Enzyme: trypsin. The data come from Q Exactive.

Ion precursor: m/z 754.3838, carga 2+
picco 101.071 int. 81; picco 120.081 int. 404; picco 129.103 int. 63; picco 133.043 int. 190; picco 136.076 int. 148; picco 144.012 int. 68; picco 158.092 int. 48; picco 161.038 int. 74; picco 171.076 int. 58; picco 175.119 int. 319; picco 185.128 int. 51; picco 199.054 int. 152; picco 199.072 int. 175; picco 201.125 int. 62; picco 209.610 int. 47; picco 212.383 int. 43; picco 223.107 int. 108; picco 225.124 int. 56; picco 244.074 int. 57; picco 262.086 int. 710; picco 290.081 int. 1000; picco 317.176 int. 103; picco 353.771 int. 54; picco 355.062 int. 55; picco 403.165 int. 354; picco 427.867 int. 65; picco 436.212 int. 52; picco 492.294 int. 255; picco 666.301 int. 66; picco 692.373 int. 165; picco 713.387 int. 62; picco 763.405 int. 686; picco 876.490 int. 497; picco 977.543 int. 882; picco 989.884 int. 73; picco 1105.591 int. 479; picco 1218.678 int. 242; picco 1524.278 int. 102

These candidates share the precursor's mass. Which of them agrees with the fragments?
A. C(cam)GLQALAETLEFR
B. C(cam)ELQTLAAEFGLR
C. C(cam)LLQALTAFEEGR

Option B. Number of matched b and y ions: 1 for A, 9 for B and 1 for C.

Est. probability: 0.99
Assignments:
mz,ion
290.081,b2
977.543,y9
262.086,a2
763.405,y7
876.490,y8
120.081,imm(F)
403.165,b3
175.119,y1
492.294,y4
1218.678,y11
133.043,a1
692.373,y6
101.071,imm(Q)
185.128,LA internal
158.092,y1-NH3